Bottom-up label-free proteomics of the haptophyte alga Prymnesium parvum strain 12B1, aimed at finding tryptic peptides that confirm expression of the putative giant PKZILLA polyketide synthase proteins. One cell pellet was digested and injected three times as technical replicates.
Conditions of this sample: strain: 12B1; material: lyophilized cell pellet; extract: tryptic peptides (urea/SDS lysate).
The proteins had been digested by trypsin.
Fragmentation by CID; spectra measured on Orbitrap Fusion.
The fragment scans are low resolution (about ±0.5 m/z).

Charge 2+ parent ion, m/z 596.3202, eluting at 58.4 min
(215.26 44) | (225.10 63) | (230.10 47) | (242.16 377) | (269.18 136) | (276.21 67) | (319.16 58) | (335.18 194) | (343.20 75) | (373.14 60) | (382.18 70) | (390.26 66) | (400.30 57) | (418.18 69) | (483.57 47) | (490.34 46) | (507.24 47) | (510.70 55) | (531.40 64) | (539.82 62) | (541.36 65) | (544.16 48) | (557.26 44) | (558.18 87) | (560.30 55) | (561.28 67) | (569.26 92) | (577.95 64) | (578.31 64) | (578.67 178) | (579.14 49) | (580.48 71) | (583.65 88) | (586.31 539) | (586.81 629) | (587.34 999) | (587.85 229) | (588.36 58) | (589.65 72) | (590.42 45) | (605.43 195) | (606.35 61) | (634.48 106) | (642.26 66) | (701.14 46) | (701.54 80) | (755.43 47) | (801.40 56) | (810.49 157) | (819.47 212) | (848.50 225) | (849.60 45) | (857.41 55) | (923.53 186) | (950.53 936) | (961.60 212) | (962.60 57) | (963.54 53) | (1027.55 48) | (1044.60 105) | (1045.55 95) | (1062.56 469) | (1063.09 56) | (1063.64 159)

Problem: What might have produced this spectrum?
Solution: LQMGQSVLTSK, probability 99%

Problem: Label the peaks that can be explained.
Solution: 225.10 (b2-NH3); 242.16 (b2); 335.18 (y3); 373.14 (b3); 539.82 (y10++); 558.18 (b5); 587.34 (prec-H2O++); 634.48 (y6); 801.40 (y8-H2O); 819.47 (y8); 857.41 (b8); 950.53 (y9); 1027.55 (b10-H2O); 1045.55 (b10)

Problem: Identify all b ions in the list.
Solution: b2, b3, b5, b8 and b10.